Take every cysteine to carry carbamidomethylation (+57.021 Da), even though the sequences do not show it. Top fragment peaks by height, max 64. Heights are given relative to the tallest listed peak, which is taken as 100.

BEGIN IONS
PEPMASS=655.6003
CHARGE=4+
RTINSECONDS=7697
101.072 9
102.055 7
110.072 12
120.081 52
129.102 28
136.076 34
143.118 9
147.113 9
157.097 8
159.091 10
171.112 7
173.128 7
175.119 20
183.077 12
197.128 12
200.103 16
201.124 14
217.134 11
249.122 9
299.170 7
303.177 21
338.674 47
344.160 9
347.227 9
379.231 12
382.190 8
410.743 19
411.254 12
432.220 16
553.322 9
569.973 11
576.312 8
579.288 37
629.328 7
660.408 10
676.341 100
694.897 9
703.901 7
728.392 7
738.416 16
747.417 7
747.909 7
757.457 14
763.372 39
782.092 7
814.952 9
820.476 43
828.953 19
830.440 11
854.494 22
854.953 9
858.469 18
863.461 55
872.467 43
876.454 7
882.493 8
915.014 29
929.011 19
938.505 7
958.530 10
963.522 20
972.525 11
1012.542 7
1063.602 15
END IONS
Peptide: EFGNLARIRHVISYSLSPFEQR, 90%
Mods: none
Precursor error: +0.1 ppm
Intensity explained: 60%
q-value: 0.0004
Protein match: Cytochrome b-c1 complex subunit 8 (Uqcrq, Q9CQ69)
Measured neutral mass: 2618.372 Da
Annotated peaks:
y5: 676.34
b15-H2O²⁺: 863.46
F immonium: 120.08
y5²⁺: 338.67
b15²⁺: 872.47
y6: 763.37
y4: 579.29
Y immonium: 136.08
y2: 303.18
y1: 175.12
b17-H2O²⁺: 963.52
b16²⁺: 929.01
b14²⁺: 828.95
y3: 432.22
b13-H2O²⁺: 738.42
IS internal: 201.12
H immonium: 110.07
b17²⁺: 972.53
b12-H2O²⁺: 694.90
a2: 249.12
Q immonium: 101.07
y6²⁺: 382.19
a1: 102.06
IS-CO internal: 173.13
b18-NH3²⁺: 1012.54
b13²⁺: 747.42
b12²⁺: 703.90
NLA internal: 299.17
y7: 876.45

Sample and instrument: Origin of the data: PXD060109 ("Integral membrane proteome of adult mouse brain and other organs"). Sample origin: Mus musculus. Recorded for this sample: genotype: wild type; material: heart; extract: integral membrane fraction (carbonate-extracted); time: adult. Proteins were cut into peptides with trypsin.